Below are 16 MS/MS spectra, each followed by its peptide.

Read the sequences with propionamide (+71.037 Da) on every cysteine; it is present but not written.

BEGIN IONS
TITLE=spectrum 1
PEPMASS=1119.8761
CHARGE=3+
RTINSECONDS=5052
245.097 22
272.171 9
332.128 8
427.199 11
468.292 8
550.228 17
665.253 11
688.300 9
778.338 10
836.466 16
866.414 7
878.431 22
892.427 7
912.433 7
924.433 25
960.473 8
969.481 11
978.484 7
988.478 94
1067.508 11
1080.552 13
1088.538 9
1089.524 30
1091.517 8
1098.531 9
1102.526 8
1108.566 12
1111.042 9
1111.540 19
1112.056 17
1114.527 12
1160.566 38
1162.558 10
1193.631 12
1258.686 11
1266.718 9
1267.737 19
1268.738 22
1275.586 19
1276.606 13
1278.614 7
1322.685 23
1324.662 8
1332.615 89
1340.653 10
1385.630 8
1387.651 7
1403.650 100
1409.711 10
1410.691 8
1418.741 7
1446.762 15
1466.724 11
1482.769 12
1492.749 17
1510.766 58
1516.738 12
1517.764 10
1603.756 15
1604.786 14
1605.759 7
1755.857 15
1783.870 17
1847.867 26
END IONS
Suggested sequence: LTPRPSPSPM[+15.9949]IESTPM[+15.9949]SIAGDATPLLDEMDR
P(correct): 99%
Lower-ranked matches: none
Modified residues: oxidation on M10 and oxidation on M16
Chemical formula: C141H233N37O51S3
From protein: Transcription elongation factor SPT6 (SUPT6H, Q7KZ85)
Location: 1696-1726
Neutral mass: 3356.606 Da
Fragment annotation: 245.097 (internal-PM[+15.9949]); 332.128 (internal-SPM[+15.9949]); 468.292 (b_4); 550.228 (y_4); 665.253 (y_5); 778.338 (y_6); 836.466 (b_8); 892.427 (y_17-CH4SO++); 912.433 (b_17-H2O++); 924.433 (y_17++); 969.481 (b_18-NH3++); 988.478 (y_8); 1080.552 (b_10); 1089.524 (y_9); 1160.566 (y_10); 1193.631 (b_11); 1258.686 (b_12-CH4SO); 1275.586 (y_11); 1322.685 (b_12); 1332.615 (y_12); 1385.630 (y_13-H2O); 1403.650 (y_13); 1409.711 (b_13); 1446.762 (b_14-CH4SO); 1482.769 (a_14); 1492.749 (b_14-H2O); 1510.766 (b_14); 1516.738 (y_14); 1603.756 (y_15); 1847.867 (y_17)

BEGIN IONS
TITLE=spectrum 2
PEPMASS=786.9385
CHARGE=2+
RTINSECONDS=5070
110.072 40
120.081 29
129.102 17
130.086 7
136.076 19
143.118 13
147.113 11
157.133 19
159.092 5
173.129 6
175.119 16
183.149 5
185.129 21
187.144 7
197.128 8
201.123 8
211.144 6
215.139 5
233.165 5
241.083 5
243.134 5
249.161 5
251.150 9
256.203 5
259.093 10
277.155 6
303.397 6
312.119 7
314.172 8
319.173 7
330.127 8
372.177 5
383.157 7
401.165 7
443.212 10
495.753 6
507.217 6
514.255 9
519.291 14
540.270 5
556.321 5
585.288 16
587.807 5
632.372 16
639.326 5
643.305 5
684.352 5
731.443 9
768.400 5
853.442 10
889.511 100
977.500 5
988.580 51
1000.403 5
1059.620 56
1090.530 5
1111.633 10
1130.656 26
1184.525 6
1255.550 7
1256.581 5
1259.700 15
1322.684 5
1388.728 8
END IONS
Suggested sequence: ALEEAAVTGVLSLSGR
P(correct): 99%
Lower-ranked matches: none
Modified residues: none
Chemical formula: C67H117N19O24
From protein: DISP complex protein LRCH3 (LRCH3, Q96II8)
Location: 52-67
Neutral mass: 1571.862 Da
Fragment annotation: 157.133 (a_2); 173.129 (internal-VT-CO); 175.119 (y_1); 185.129 (b_2); 201.123 (internal-VT); 215.139 (internal-LE-CO); 241.083 (internal-EE-H2O); 243.134 (internal-LE); 259.093 (internal-EE); 312.119 (internal-EEA-H2O); 314.172 (b_3); 319.173 (y_3); 330.127 (internal-EEA); 372.177 (internal-LEE); 401.165 (internal-EEAA); 443.212 (b_4); 514.255 (b_5); 519.291 (y_5); 585.288 (b_6); 632.372 (y_6); 684.352 (b_7); 731.443 (y_7); 889.511 (y_9); 988.580 (y_10); 1059.620 (y_11); 1130.656 (y_12); 1259.700 (y_13); 1388.728 (y_14)

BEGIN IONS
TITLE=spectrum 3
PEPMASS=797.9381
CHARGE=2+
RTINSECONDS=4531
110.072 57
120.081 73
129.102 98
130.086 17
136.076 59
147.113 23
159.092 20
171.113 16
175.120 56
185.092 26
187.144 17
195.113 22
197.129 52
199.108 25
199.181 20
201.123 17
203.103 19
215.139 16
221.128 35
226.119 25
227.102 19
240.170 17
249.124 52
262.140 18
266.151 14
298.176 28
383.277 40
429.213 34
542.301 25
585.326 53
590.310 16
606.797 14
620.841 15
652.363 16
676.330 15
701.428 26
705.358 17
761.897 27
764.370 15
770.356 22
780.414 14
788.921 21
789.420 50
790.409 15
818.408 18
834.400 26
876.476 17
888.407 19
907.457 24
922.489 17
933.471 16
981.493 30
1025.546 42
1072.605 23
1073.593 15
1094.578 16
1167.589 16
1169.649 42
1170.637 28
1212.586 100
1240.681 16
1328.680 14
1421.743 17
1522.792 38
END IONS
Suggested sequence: ILRPQVFSMSFNR
P(correct): 90%
Lower-ranked matches: none
Modified residues: none
Chemical formula: C72H115N21O18S
From protein: RecQ-like DNA helicase BLM (BLM, P54132)
Location: 847-859
Neutral mass: 1593.862 Da
Fragment annotation: 120.081 (imm F); 175.120 (y_1); 199.181 (a_2); 383.277 (b_3); 606.797 (y_10++); 676.330 (y_11-NH3++); 788.921 (p-H2O++); 789.420 (p-NH3++); 888.407 (y_7); 1072.605 (b_9); 1212.586 (y_10)

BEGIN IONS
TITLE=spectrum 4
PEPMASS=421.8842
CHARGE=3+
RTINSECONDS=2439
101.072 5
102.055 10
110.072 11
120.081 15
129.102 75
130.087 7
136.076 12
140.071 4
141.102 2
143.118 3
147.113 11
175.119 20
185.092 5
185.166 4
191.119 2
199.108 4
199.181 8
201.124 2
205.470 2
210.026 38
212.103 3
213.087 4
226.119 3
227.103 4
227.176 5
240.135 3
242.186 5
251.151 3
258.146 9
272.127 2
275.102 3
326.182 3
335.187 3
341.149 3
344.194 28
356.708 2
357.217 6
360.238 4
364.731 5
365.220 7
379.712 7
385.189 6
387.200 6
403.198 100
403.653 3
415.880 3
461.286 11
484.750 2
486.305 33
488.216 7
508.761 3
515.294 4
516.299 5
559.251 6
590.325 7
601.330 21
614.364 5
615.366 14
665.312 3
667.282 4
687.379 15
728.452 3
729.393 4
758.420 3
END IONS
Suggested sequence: QTEFAPETGKR
P(correct): 99%
Lower-ranked matches: none
Modified residues: none
Chemical formula: C54H86N16O19
From protein: ARL14 effector protein (ARL14EP, Q8N8R7)
Location: 160-170
Neutral mass: 1262.631 Da
Fragment annotation: 101.072 (a_1); 102.055 (imm E); 120.081 (imm F); 175.119 (y_1); 212.103 (b_2-H2O); 213.087 (b_2-NH3); 335.187 (y_6-H2O++); 341.149 (b_3-H2O); 344.194 (y_6++); 360.238 (y_3); 379.712 (y_7++); 415.880 (p-H2O+++); 461.286 (y_4); 488.216 (b_4-H2O); 508.761 (y_9-H2O++); 559.251 (b_5-H2O); 590.325 (y_5); 687.379 (y_6); 758.420 (y_7)

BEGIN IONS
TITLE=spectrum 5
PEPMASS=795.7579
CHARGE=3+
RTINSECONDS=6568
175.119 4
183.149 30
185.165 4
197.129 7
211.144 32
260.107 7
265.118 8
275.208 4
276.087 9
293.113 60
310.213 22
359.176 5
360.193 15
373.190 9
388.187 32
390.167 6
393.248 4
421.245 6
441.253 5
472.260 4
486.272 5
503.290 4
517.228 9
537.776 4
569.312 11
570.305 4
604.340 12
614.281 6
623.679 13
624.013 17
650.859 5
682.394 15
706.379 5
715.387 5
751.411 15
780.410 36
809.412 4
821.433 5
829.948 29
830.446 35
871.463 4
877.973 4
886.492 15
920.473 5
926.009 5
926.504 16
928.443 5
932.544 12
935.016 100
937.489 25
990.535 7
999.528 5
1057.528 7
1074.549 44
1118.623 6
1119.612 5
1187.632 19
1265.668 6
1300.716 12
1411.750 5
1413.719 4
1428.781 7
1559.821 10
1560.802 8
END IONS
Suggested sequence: [-17.0265]-QLYEPLVMQLIHWFTNNKK
P(correct): 99%
Lower-ranked matches: none
Modified residues: cyclisation to pyroglutamate on the N-terminus
Chemical formula: C113H169N27O28S
From protein: DNA-dependent protein kinase catalytic subunit (PRKDC, P78527)
Location: 982-1000
Neutral mass: 2384.252 Da
Fragment annotation: 183.149 (internal-PL-CO); 197.129 (a_2); 211.144 (internal-PL); 260.107 (internal-MQ); 265.118 (internal-YE-CO); 275.208 (y_2); 293.113 (internal-YE); 310.213 (internal-PLV); 359.176 (internal-VMQ); 360.193 (a_3); 373.190 (internal-MQL); 388.187 (b_3); 390.167 (internal-YEP); 441.253 (internal-PLVM); 472.260 (internal-LVMQ); 486.272 (y_4-NH3); 503.290 (y_4); 517.228 (b_4); 537.776 (y_8++); 569.312 (internal-PLVMQ); 604.340 (y_5); 614.281 (b_5); 650.859 (y_10++); 682.394 (internal-PLVMQL); 706.379 (y_11-NH3++); 751.411 (y_6); 780.410 (y_12++); 809.412 (b_7-NH3); 821.433 (y_13-NH3++); 829.948 (y_13++); 830.446 (y_13++ iso1); 877.973 (y_14-NH3++); 886.492 (y_14++); 920.473 (y_7-NH3); 926.009 (y_15-H2O++); 926.504 (y_15-NH3++); 935.016 (y_15++); 937.489 (y_7); 990.535 (y_16-H2O++); 999.528 (y_16++); 1057.528 (y_8-NH3); 1074.549 (y_8); 1187.632 (y_9); 1300.716 (y_10); 1411.750 (y_11-NH3); 1428.781 (y_11); 1559.821 (y_12)

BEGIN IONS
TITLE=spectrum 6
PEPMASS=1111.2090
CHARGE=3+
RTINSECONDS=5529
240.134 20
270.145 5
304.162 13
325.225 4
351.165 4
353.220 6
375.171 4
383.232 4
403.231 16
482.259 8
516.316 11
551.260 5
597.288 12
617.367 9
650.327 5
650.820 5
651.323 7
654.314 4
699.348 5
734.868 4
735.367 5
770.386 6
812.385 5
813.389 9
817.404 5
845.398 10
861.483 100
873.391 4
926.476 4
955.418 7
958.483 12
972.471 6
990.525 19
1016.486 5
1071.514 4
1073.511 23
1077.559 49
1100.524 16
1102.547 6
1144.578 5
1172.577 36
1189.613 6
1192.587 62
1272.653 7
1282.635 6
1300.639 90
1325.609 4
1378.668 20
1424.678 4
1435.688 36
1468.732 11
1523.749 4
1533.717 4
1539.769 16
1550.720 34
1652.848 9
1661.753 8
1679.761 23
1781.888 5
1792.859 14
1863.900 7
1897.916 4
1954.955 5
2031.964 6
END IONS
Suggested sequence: TVCIYGHLDVQPAALEDGWDSEPFTLVER
P(correct): 99%
Lower-ranked matches: none
Modified residues: only the fixed ones
Chemical formula: C149H223N37O48S
From protein: Cytosolic non-specific dipeptidase (CNDP2, Q96KP4)
Location: 93-121
Neutral mass: 3330.605 Da
Fragment annotation: 240.134 (internal-PAA); 304.162 (y_2); 353.220 (internal-PAAL); 375.171 (b_3); 403.231 (y_3); 482.259 (internal-PAALE); 516.316 (y_4); 597.288 (internal-PAALED); 617.367 (y_5); 650.820 (b_11++); 651.323 (b_5); 699.348 (b_12++); 734.868 (b_13++); 735.367 (b_13++ iso1); 770.386 (b_14++); 817.404 (a_7); 845.398 (b_7); 861.483 (y_7); 958.483 (b_8); 990.525 (y_8); 1016.486 (y_18++); 1071.514 (y_19-H2O++); 1073.511 (b_9); 1077.559 (y_9); 1144.578 (a_10); 1172.577 (b_10); 1192.587 (y_10); 1282.635 (b_11-H2O); 1300.639 (b_11); 1378.668 (y_11); 1435.688 (y_12); 1468.732 (b_13); 1539.769 (b_14); 1550.720 (y_13); 1652.848 (b_15); 1661.753 (y_14-H2O); 1679.761 (y_14); 1781.888 (b_16); 1792.859 (y_15); 2031.964 (y_18)

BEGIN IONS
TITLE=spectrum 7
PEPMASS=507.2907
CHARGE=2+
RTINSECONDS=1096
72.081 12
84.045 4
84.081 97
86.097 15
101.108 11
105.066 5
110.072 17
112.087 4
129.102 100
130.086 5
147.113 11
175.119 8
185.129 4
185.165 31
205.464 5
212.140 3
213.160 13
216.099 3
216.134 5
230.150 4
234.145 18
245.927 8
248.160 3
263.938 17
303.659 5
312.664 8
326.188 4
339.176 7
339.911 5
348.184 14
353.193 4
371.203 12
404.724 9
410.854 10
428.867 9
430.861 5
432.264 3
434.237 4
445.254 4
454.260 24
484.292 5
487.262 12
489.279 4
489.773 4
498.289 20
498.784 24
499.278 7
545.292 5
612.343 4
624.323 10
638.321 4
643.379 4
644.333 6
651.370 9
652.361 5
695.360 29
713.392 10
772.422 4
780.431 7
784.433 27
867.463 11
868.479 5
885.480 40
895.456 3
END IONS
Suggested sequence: KTATQLHSK
P(correct): 99%
Lower-ranked matches: none
Modified residues: none
Chemical formula: C43H76N14O14
From protein: Cyclin-dependent kinase 13 (CDK13, Q14004)
Location: 669-677
Neutral mass: 1012.567 Da
Fragment annotation: 84.045 (imm Q-NH3); 84.081 (imm K-NH3); 86.097 (imm L/I); 101.108 (a_1); 110.072 (imm H); 129.102 (y_1-H2O); 130.086 (y_1-NH3); 147.113 (y_1); 212.140 (b_2-H2O); 216.134 (y_2-H2O); 230.150 (b_2); 234.145 (y_2); 353.193 (y_3-H2O); 371.203 (y_3); 434.237 (b_8++); 484.292 (y_4); 498.289 (p-H2O++); 498.784 (p-NH3++); 612.343 (y_5); 643.379 (b_6); 713.392 (y_6); 780.431 (b_7); 784.433 (y_7); 867.463 (b_8); 885.480 (y_8)

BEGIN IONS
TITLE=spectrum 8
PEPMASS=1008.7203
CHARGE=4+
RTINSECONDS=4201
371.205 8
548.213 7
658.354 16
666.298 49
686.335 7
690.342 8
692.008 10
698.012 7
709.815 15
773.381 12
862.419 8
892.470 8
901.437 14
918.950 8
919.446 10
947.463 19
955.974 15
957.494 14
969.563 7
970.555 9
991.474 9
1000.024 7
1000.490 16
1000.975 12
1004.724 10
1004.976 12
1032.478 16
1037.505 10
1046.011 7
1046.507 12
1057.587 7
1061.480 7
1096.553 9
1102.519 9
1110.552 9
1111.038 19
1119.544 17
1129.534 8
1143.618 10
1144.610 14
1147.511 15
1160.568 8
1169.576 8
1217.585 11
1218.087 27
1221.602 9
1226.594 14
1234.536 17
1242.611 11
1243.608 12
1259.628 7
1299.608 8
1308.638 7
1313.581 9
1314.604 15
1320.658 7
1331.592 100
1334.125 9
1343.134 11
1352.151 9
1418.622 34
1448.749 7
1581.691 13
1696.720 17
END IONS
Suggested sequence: [-17.0265]-QSPDHPTVGAGVLHITENGP[+15.9949]TEVDYSPSDMQDSSLSHK
P(correct): 90%
Lower-ranked matches: none
Modified residues: cyclisation to pyroglutamate on the N-terminus and oxidation on P20
Chemical formula: C170H259N47O65S
From protein: Microtubule-associated protein 1B (MAP1B, P46821)
Location: 1665-1702
Neutral mass: 4030.852 Da
Fragment annotation: 371.205 (y_3); 548.213 (b_5); 658.354 (y_6); 666.298 (y_12++); 690.342 (b_14++); 709.815 (y_13++); 773.381 (y_7); 901.437 (y_8); 918.950 (b_18++); 919.446 (b_18++ iso1); 947.463 (b_19++); 1032.478 (y_9); 1046.011 (b_21-NH3++); 1046.507 (b_21-NH3++ iso1); 1129.534 (b_12); 1147.511 (y_10); 1234.536 (y_11); 1242.611 (b_13); 1243.608 (b_13 iso1); 1313.581 (y_12-H2O); 1331.592 (y_12); 1418.622 (y_13); 1581.691 (y_14); 1696.720 (y_15)

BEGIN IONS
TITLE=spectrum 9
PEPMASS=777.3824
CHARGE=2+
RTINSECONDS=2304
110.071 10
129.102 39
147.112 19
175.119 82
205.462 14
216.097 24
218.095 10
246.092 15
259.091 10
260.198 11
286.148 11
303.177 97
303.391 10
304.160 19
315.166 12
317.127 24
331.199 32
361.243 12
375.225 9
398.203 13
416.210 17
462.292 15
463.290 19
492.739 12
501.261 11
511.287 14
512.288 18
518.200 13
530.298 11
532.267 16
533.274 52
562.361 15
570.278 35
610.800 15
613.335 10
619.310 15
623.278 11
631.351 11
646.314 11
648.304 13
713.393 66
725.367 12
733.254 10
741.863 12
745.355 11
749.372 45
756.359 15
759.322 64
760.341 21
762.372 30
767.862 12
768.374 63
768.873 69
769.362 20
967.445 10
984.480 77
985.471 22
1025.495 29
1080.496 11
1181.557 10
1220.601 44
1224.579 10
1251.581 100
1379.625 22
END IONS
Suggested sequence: CAAPRPPSSSPEQR
P(correct): 90%
Lower-ranked matches: none
Modified residues: only the fixed ones
Chemical formula: C63H104N22O22S
From protein: Serine/threonine-protein phosphatase 6 regulatory subunit 3 (PPP6R3, Q5H9R7)
Location: 844-857
Neutral mass: 1552.750 Da
Fragment annotation: 175.119 (y_1); 218.095 (a_2); 246.092 (b_2); 286.148 (y_2-NH3); 303.177 (y_2); 317.127 (b_3); 492.739 (y_9++); 570.278 (b_5); 610.800 (y_11-NH3++); 619.310 (y_11++); 646.314 (y_12-NH3++); 768.374 (p-H2O++); 768.873 (p-NH3++); 967.445 (y_9-NH3); 984.480 (y_9); 1025.495 (b_10); 1220.601 (y_11-NH3); 1251.581 (b_12); 1379.625 (b_13)

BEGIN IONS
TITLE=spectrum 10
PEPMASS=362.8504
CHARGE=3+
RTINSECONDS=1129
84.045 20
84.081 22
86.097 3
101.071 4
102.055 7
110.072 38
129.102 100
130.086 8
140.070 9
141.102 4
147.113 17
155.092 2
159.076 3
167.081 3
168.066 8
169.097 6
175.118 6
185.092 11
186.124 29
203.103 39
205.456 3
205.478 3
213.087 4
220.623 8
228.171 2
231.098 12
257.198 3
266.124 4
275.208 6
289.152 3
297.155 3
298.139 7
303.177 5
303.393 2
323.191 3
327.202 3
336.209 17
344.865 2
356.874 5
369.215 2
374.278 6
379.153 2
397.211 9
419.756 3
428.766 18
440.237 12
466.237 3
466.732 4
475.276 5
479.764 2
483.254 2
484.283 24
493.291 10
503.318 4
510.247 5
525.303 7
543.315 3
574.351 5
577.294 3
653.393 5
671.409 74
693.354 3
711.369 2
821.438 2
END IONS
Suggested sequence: HQMLHHQR
P(correct): 90%
Lower-ranked matches: none
Modified residues: none
Chemical formula: C45H71N19O11S
From protein: YLP motif-containing protein 1 (YLPM1, P49750)
Location: 125-132
Neutral mass: 1085.529 Da
Fragment annotation: 84.045 (imm Q-NH3); 86.097 (imm L/I); 101.071 (imm Q); 110.072 (imm H); 175.118 (y_1); 220.623 (y_3++); 266.124 (b_2); 289.152 (y_4++); 303.177 (y_2); 379.153 (b_3-H2O); 440.237 (y_3); 466.732 (y_7-NH3++); 510.247 (b_4); 577.294 (y_4)

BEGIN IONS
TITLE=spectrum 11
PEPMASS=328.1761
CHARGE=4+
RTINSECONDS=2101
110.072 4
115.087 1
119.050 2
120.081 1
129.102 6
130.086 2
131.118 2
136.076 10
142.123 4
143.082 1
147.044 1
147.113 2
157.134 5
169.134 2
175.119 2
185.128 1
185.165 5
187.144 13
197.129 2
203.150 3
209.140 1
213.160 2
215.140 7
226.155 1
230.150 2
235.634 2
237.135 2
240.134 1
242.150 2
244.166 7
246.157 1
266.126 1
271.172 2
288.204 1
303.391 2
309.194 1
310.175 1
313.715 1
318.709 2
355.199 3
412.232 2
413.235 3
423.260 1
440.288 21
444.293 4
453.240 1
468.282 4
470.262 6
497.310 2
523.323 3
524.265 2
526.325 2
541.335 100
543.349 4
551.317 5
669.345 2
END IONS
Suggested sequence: YAAVHVHTNAAR
P(correct): 90%
Lower-ranked matches: none
Modified residues: none
Chemical formula: C57H88N20O16
From protein: Protein phosphatase 1F (PPM1F, P49593)
Location: 208-219
Neutral mass: 1308.675 Da
Fragment annotation: 110.072 (imm H); 136.076 (imm Y); 175.119 (y_1); 246.157 (y_2); 453.240 (y_8++); 524.265 (b_5-H2O); 669.345 (y_6)

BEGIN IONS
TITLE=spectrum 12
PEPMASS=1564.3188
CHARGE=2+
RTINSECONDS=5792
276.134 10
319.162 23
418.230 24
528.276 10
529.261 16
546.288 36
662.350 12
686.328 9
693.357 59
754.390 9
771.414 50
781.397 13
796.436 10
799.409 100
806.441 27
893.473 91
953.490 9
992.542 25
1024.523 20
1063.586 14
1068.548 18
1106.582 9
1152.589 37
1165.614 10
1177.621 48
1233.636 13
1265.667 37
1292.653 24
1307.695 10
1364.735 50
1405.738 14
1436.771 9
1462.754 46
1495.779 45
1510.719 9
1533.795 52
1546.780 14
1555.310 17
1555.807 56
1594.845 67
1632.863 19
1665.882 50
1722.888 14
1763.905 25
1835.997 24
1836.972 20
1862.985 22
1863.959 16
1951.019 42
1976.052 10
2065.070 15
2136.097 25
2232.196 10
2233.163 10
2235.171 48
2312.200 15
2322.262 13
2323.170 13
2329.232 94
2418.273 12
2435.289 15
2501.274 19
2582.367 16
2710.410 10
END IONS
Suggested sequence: ISSVQFHPGAQIVMVAGLDNAVSLFQVDGK
P(correct): 99%
Lower-ranked matches: none
Modified residues: none
Chemical formula: C140H223N37O42S
From protein: U3 small nucleolar RNA-associated protein 18 homolog (UTP18, Q9Y5J1)
Location: 254-283
Neutral mass: 3126.623 Da
Fragment annotation: 276.134 (internal-QF); 319.162 (y_3); 418.230 (y_4); 528.276 (y_5-H2O); 529.261 (y_5-NH3); 546.288 (y_5); 662.350 (b_6); 693.357 (y_6); 771.414 (a_7); 781.397 (b_7-H2O); 799.409 (b_7); 806.441 (y_7); 893.473 (y_8); 953.490 (b_9); 992.542 (y_9); 1024.523 (b_10); 1063.586 (y_10); 1068.548 (b_21++); 1152.589 (b_11); 1177.621 (y_11); 1233.636 (y_24++); 1265.667 (b_12); 1292.653 (y_12); 1364.735 (b_13); 1405.738 (y_13); 1462.754 (y_14); 1495.779 (b_14); 1533.795 (y_15); 1555.310 (p-H2O++); 1555.807 (p-NH3++); 1594.845 (b_15); 1632.863 (y_16); 1665.882 (b_16); 1722.888 (b_17); 1763.905 (y_17); 1835.997 (b_18); 1862.985 (y_18); 1951.019 (b_19); 1976.052 (y_19); 2065.070 (b_20); 2136.097 (b_21); 2232.196 (y_22); 2235.171 (b_22); 2312.200 (y_23-NH3); 2329.232 (y_23); 2418.273 (b_24-NH3); 2435.289 (b_24); 2582.367 (b_25); 2710.410 (b_26)

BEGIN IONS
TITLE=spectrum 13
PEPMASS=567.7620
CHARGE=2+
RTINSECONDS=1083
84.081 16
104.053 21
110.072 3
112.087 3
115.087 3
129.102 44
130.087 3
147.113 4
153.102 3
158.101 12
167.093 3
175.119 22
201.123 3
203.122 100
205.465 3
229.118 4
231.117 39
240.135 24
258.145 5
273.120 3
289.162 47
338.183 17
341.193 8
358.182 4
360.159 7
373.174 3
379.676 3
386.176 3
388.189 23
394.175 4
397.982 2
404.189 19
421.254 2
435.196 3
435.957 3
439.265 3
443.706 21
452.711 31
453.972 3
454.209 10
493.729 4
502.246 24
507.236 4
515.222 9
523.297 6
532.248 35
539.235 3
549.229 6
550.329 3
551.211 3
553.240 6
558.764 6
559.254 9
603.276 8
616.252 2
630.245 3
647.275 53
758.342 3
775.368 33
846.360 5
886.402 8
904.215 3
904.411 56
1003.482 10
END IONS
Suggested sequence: MVEKDQDGGR
P(correct): 99%
Lower-ranked matches: none
Modified residues: none
Chemical formula: C44H75N15O18S
From protein: Small ribosomal subunit protein eS19 (RPS19, P39019)
Location: 112-121
Neutral mass: 1133.509 Da
Fragment annotation: 84.081 (imm K-NH3); 104.053 (imm M); 112.087 (imm R-NH3); 175.119 (y_1); 201.123 (internal-VE-CO); 203.122 (a_2); 229.118 (internal-VE); 231.117 (b_2); 240.135 (internal-EK-H2O); 258.145 (internal-EK); 289.162 (y_3); 360.159 (b_3); 373.174 (internal-EKD); 379.676 (y_7-NH3++); 386.176 (y_4-H2O); 388.189 (y_7++); 404.189 (y_4); 443.706 (y_8-H2O++); 452.711 (y_8++); 493.729 (y_9-NH3++); 502.246 (y_9++); 515.222 (y_5-NH3); 532.248 (y_5); 558.764 (p-H2O++); 559.254 (p-NH3++); 603.276 (b_5); 630.245 (y_6-NH3); 647.275 (y_6); 758.342 (y_7-NH3); 775.368 (y_7); 846.360 (b_7); 886.402 (y_8-H2O); 904.411 (y_8); 1003.482 (y_9)

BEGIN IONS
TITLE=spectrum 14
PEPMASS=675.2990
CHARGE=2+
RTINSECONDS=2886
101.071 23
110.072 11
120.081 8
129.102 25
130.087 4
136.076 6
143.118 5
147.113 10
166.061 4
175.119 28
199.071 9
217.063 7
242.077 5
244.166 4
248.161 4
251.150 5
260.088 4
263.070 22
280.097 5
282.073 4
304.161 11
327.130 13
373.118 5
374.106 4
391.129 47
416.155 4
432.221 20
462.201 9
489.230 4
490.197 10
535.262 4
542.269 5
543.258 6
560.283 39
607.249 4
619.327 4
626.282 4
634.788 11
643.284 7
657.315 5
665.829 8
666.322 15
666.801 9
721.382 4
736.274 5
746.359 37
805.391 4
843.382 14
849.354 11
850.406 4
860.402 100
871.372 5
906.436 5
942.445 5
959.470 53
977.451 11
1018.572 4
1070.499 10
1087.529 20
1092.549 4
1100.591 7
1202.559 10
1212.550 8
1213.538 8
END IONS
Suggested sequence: M[+15.9949]DQVNWQQER
P(correct): 99%
Lower-ranked matches: none
Modified residues: oxidation on M1
Chemical formula: C55H84N18O20S
From protein: HBS1-like protein (HBS1L, Q9Y450)
Location: 408-417
Neutral mass: 1348.583 Da
Fragment annotation: 101.071 (imm Q); 175.119 (y_1); 199.071 (b_2-CH4SO); 263.070 (b_2); 304.161 (y_2); 327.130 (b_3-CH4SO); 373.118 (b_3-H2O); 374.106 (b_3-NH3); 391.129 (b_3); 432.221 (y_3); 462.201 (a_4); 490.197 (b_4); 535.262 (y_8-H2O++); 542.269 (y_4-H2O); 543.258 (y_4-NH3); 560.283 (y_4); 746.359 (y_5); 843.382 (y_6-NH3); 860.402 (y_6); 942.445 (y_7-NH3); 959.470 (y_7); 1070.499 (y_8-NH3); 1087.529 (y_8); 1202.559 (y_9)

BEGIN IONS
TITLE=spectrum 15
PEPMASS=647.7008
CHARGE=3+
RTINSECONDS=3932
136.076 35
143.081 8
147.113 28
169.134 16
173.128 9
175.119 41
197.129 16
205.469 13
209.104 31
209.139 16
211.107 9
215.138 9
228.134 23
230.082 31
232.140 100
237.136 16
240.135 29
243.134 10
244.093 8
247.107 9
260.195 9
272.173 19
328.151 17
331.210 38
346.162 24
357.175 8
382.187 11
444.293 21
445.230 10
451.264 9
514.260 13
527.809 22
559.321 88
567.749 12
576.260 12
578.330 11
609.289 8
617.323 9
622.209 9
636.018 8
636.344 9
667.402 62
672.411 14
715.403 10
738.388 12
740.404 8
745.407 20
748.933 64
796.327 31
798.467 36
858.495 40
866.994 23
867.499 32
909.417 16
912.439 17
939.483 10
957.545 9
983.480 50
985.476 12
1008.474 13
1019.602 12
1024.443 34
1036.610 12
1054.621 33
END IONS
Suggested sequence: AHHVYPSLPTPLLRPSR
P(correct): 90%
Lower-ranked matches: none
Modified residues: none
Chemical formula: C89H141N27O22
From protein: Nuclear envelope pore membrane protein POM 121 (POM121, Q96HA1)
Location: 194-210
Neutral mass: 1940.081 Da
Fragment annotation: 136.076 (imm Y); 175.119 (y_1); 209.104 (b_2); 328.151 (b_3-H2O); 346.162 (b_3); 445.230 (b_4); 578.330 (y_15+++); 667.402 (y_12++); 748.933 (y_13++); 798.467 (y_14++); 866.994 (y_15++); 867.499 (y_15++ iso1); 1019.602 (y_9-NH3)

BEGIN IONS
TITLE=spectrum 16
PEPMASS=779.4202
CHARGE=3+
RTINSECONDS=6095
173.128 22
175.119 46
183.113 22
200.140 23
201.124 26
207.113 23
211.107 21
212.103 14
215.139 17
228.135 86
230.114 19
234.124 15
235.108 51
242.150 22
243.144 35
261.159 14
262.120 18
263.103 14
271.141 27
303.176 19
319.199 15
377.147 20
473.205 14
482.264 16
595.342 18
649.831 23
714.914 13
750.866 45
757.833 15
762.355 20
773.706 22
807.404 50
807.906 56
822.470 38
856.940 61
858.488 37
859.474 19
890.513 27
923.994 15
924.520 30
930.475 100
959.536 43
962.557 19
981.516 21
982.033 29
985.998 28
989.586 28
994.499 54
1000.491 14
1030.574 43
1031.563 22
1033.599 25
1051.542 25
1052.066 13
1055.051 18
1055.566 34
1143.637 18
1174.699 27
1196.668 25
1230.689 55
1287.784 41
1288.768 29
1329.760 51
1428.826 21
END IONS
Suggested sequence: INFDMSSLVVSLAHGAVIYATK
P(correct): 99%
Lower-ranked matches: none
Modified residues: none
Chemical formula: C106H170N26O31S
From protein: DNA-directed RNA polymerase I subunit RPA1 (POLR1A, O95602)
Location: 1536-1557
Neutral mass: 2335.239 Da
Fragment annotation: 200.140 (a_2); 211.107 (b_2-NH3); 228.135 (b_2); 319.199 (y_3); 377.147 (internal-NFD); 473.205 (b_4-NH3); 482.264 (y_4); 595.342 (y_5); 714.914 (y_14++); 822.470 (y_8); 858.488 (y_17++); 923.994 (y_18++); 959.536 (y_9); 981.516 (y_19++); 1030.574 (y_10); 1055.051 (y_20++); 1143.637 (y_11); 1230.689 (y_12); 1329.760 (y_13); 1428.826 (y_14)

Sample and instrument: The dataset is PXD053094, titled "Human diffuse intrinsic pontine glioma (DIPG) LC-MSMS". Sample species: Homo sapiens. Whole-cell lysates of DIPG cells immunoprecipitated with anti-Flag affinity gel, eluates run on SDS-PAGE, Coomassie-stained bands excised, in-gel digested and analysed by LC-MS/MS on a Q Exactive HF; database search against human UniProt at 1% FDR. Recorded for this sample: material: anti-Flag immunoprecipitate from whole-cell lysate; extract: Flag affinity pull-down, SDS-PAGE gel bands. Proteins were cut into peptides with trypsin. MS/MS on Q Exactive HF, fragmentation by HCD.